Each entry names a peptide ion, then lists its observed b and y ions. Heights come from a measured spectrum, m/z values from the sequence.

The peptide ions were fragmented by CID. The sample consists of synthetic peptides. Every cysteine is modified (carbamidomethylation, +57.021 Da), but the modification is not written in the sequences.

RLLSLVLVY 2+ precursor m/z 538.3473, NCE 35
(182.081 67) [y1] | (270.192 1) [b2]
(281.150 47) [y2] | (292.200 1) [b5++]
(341.734 9) [b6++] | (383.277 6) [b3]
(394.234 25) [y3] | (398.276 224) [b7++]
(447.810 999) [b8++] | (470.309 3) [b4]
(493.302 27) [y4] | (583.393 9) [b5]
(606.386 1) [y5] | (682.461 54) [b6]
(693.418 3) [y6] | (795.545 204) [b7]
(806.502 1) [y7] | (894.614 170) [b8]
(919.586 1) [y8]

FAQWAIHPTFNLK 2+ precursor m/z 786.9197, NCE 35
(219.113 6) [b2] | (260.197 4) [y2]
(347.171 123) [b3] | (360.208 28) [y6++]
(374.240 68) [y3] | (428.737 44) [y7++]
(476.245 106) [b8++] | (485.279 71) [y8++]
(520.798 16) [y9++] | (521.308 116) [y4]
(533.251 183) [b4] | (600.303 79) [b10++]
(604.288 204) [b5] | (613.838 240) [y10++]
(622.356 156) [y5] | (657.325 86) [b11++]
(677.867 101) [y11++] | (713.385 269) [y12++]
(713.867 269) [b12++] | (717.372 396) [b6]
(719.409 999) [y6] | (854.431 740) [b7]
(856.468 777) [y7] | (951.484 47) [b8]
(969.552 632) [y8] | (1040.589 573) [y9]
(1052.531 77) [b9] | (1199.600 52) [b10]
(1226.668 340) [y10] | (1313.643 54) [b11]
(1425.764 88) [y12] | (1426.727 140) [b12]

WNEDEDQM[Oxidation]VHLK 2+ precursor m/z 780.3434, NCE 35
(260.197 44) [y2] | (301.130 70) [b2]
(386.213 8) [y6++] | (397.256 129) [y3]
(430.172 49) [b3] | (496.324 89) [y4]
(508.247 18) [y8++] | (545.199 71) [b4]
(565.761 9) [y9++] | (630.282 136) [y10++]
(643.360 97) [y5] | (650.749 45) [b10++]
(674.242 51) [b5] | (687.304 159) [y11++]
(707.291 129) [b11++] | (771.418 999) [y6]
(789.269 33) [b6] | (886.445 167) [y7]
(917.327 26) [b7] | (1015.488 184) [y8]
(1064.363 26) [b8] | (1130.515 230) [y9]
(1163.431 62) [b9] | (1259.557 222) [y10]
(1300.490 83) [b10] | (1373.600 15) [y11]
(1413.574 89) [b11]

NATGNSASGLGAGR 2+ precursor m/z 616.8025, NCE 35
(175.119 11) [y1] | (186.087 61) [b2]
(232.140 130) [y2] | (287.135 80) [b3]
(303.178 90) [y3] | (309.172 7) [y7++]
(344.156 37) [b4] | (360.199 621) [y4]
(445.228 12) [y10++] | (458.199 101) [b5]
(473.283 102) [y5] | (524.263 999) [y12++]
(530.305 328) [y6] | (545.231 78) [b6]
(559.781 86) [y13++] | (688.374 348) [y8]
(703.301 56) [b8] | (760.322 12) [b9]
(775.406 326) [y9] | (873.406 164) [b10]
(889.449 178) [y10] | (930.428 69) [b11]
(946.470 652) [y11] | (1001.465 87) [b12]
(1047.518 343) [y12] | (1058.486 24) [b13]
(1118.555 2) [y13]

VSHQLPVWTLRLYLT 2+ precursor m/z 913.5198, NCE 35
(324.167 28) [b3] | (381.219 5) [b7++]
(396.213 1) [y3] | (440.269 1) [y7++]
(452.225 107) [b4] | (474.259 1) [b8++]
(509.297 3) [y4] | (533.308 1) [y8++]
(565.309 276) [b5] | (581.324 1) [b10++]
(631.369 5) [y10++] | (659.375 43) [b11++]
(662.362 12) [b6] | (665.398 64) [y5]
(687.911 3) [y11++] | (715.917 149) [b12++]
(751.940 7) [y12++] | (761.430 131) [b7]
(778.482 52) [y6] | (797.449 545) [b13++]
(820.470 347) [y13++] | (853.991 999) [b14++]
(863.986 29) [y14++] | (879.530 101) [y7]
(947.510 62) [b8] | (1048.557 22) [b9]
(1065.609 122) [y8] | (1161.641 30) [b10]
(1164.678 25) [y9] | (1261.730 978) [y10]
(1317.743 22) [b11] | (1374.814 193) [y11]
(1430.827 17) [b12] | (1502.873 79) [y12]
(1593.890 9) [b13] | (1639.932 2) [y13]
(1706.974 1) [b14]

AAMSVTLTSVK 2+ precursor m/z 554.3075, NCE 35
(246.181 25) [y2] | (274.122 80) [b3]
(274.176 80) [y5++] | (324.700 2) [y6++]
(333.213 290) [y3] | (361.154 113) [b4]
(374.234 3) [y7++] | (417.750 3) [y8++]
(434.261 301) [y4] | (460.222 337) [b5]
(483.270 927) [y9++] | (518.789 35) [y10++]
(547.345 193) [y5] | (561.270 26) [b6]
(648.393 999) [y6] | (674.354 124) [b7]
(747.461 330) [y7] | (775.402 182) [b8]
(834.493 555) [y8] | (862.434 27) [b9]
(961.502 45) [b10] | (965.534 282) [y9]
(1036.571 10) [y10]

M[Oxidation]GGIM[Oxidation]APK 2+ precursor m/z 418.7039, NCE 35
(147.113 129) [y1] | (205.064 432) [b2]
(231.623 8) [y4++] | (244.166 706) [y2]
(262.086 277) [b3] | (288.165 51) [y5++]
(315.203 551) [y3] | (316.675 84) [y6++]
(345.186 107) [y7++] | (375.170 303) [b4]
(462.238 999) [y4] | (522.205 280) [b5]
(575.322 705) [y5] | (593.242 361) [b6]
(632.344 775) [y6] | (689.365 672) [y7]
(690.295 330) [b7]

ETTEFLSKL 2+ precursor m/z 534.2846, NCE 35
(231.098 97) [b2] | (260.197 250) [y2]
(304.194 9) [y5++] | (332.145 12) [b3]
(347.229 964) [y3] | (368.716 15) [y6++]
(419.239 105) [y7++] | (460.313 999) [y4]
(461.188 159) [b4] | (468.737 799) [b8++]
(607.381 623) [y5] | (608.256 177) [b5]
(721.340 178) [b6] | (736.424 112) [y6]
(808.372 125) [b7] | (837.472 188) [y7]
(936.467 316) [b8] | (938.519 19) [y8]

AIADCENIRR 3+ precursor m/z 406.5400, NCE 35
(175.119 1) [y1] | (185.128 74) [b2]
(256.166 6) [b3] | (279.677 1) [y4++]
(331.220 1) [y2] | (344.198 1) [y5++]
(371.193 3) [b4] | (424.214 18) [y6++]
(444.304 1) [y3] | (481.727 30) [y7++]
(517.246 999) [y8++] | (522.251 1) [b9++]
(531.223 1) [b5] | (558.347 1) [y4]
(573.788 8) [y9++] | (660.266 1) [b6]

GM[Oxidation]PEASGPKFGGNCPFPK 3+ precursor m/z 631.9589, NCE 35
(205.064 911) [b2] | (244.166 72) [y2]
(391.234 10) [y3] | (410.195 35) [y7++]
(431.159 92) [b4] | (436.203 31) [b9++]
(488.287 39) [y4] | (502.197 183) [b5]
(512.239 130) [y9++] | (538.247 36) [b11++]
(589.229 130) [b6] | (623.780 999) [b13++]
(624.813 98) [y11++] | (646.250 33) [b7]
(648.317 23) [y5] | (653.324 200) [y12++]
(696.840 473) [y13++] | (732.359 500) [y14++]
(743.303 16) [b8] | (752.321 28) [b15++]
(762.360 17) [y6] | (796.880 122) [y15++]
(819.382 57) [y7] | (825.856 110) [b16++]
(871.398 46) [b9] | (874.382 87) [b17++]
(876.403 45) [y8] | (1018.466 13) [b10]
(1023.472 33) [y9] | (1075.488 6) [b11]
(1248.619 5) [y11]

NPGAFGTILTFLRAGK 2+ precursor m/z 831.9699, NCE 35
(269.124 41) [b3] | (275.171 65) [y3]
(340.162 104) [b4] | (431.272 106) [y4]
(453.282 37) [y8++] | (487.230 75) [b5]
(544.251 130) [b6] | (544.357 130) [y5]
(560.348 24) [y10++] | (645.299 74) [b7]
(662.393 213) [y12++] | (691.425 228) [y6]
(694.888 88) [b13++] | (697.911 192) [y13++]
(726.422 445) [y14++] | (730.406 94) [b14++]
(758.383 307) [b8] | (758.917 307) [b15++]
(774.948 999) [y15++] | (792.473 536) [y7]
(871.467 143) [b9] | (905.557 496) [y8]
(972.515 94) [b10] | (1018.641 219) [y9]
(1119.583 165) [b11] | (1119.688 165) [y10]
(1176.710 405) [y11] | (1232.667 80) [b12]
(1323.778 210) [y12] | (1388.769 62) [b13]
(1394.815 60) [y13] | (1451.837 33) [y14]
(1459.806 52) [b14] | (1516.827 68) [b15]
(1548.890 11) [y15]